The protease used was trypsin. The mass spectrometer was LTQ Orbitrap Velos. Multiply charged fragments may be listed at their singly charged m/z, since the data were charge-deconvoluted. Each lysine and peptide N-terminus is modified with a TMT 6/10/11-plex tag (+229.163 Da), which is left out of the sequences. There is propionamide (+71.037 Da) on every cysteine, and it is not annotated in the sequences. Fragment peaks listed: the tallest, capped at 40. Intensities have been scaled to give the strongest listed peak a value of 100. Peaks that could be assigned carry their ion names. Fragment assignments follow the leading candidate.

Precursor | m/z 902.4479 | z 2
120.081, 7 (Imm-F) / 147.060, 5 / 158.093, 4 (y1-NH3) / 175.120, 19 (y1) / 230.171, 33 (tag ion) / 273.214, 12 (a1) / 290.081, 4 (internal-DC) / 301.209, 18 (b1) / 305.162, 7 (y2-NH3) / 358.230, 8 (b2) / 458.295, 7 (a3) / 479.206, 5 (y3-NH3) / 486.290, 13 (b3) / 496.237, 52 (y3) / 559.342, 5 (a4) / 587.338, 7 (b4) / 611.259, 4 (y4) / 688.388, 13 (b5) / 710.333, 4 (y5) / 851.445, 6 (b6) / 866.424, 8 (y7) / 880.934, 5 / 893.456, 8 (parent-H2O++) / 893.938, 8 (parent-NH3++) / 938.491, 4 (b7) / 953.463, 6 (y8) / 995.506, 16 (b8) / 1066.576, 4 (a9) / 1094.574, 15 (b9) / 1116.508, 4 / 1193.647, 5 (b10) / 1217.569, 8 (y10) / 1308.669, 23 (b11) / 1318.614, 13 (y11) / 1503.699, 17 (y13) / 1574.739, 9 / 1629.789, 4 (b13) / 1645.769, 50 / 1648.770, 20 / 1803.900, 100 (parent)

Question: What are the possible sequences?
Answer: AGQTTYSGVVDCFR (very strong)

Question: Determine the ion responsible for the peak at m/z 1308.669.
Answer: The signal at m/z 1308.669 corresponds to b11, namely the first 11 residues (AGQTTYSGVVD), charge 1+.

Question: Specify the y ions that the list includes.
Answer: y1, y3, y4, y5, y7, y8, y10, y11 and y13.

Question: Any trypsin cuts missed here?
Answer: Zero.

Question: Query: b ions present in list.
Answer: b1, b2, b3, b4, b5, b6, b7, b8, b9, b10, b11 and b13.